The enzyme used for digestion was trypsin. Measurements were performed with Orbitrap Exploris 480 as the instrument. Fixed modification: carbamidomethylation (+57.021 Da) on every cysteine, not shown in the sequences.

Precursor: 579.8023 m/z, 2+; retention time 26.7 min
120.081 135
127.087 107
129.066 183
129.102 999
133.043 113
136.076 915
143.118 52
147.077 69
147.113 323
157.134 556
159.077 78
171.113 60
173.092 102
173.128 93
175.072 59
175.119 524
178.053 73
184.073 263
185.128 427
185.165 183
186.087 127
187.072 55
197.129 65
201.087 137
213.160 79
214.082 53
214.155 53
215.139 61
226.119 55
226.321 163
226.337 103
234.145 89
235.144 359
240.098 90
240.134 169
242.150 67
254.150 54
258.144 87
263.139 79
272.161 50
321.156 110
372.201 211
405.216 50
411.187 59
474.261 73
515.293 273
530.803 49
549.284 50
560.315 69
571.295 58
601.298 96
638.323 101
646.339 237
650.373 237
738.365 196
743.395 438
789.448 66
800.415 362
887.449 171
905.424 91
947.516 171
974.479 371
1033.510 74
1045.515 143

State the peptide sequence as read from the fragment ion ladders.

With m/z 579.8023 and charge 2+, the precursor has a neutral mass of 1157.590 Da.

From a start of water plus a proton (19.018), the y ions read from the C-terminal end:
y1 147.113: +128.095 = K
y2 234.145: +87.032 = S
y 549.284: +315.139 = possibly E + W (order not shown)
y 646.339: +97.055 = P
y 743.395: +97.056 = P
y 800.415: +57.020 = G
y 887.449: +87.034 = S
y 974.479: +87.030 = S
y 1045.515: +71.036 = A
From: last y ion; to: whole peptide (MH+); difference: 113.08 = L/I

The b-ion series, read from the N-terminus, with a start of 1.007 (one proton):
b2 185.128: +184.121 = possibly A + L/I (order not shown)
b3 272.161: +87.033 = S

Sequence with mass gaps: LASSGPP[315.139]SK. L = Leu or Ile.

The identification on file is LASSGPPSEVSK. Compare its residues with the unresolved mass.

315.139 Da is SEV, whose residues add up to 315.143.
Its calculated mass is 1157.593 Da, and the precursor gives 1157.590.

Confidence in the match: 0.99
Peak assignments: 129.102 = y1-H2O+ | 147.113 = y1+ | 157.134 = a2+ | 185.128 = b2+ | 234.145 = y2+ | 254.150 = b3-H2O+ | 272.161 = b3+ | 372.201 = y7++ | 411.187 = internal PPSE | 549.284 = y5+ | 571.295 = precursor-NH3++ | 646.339 = y6+ | 743.395 = y7+ | 800.415 = y8+ | 887.449 = y9+ | 974.479 = y10+ | 1045.515 = y11+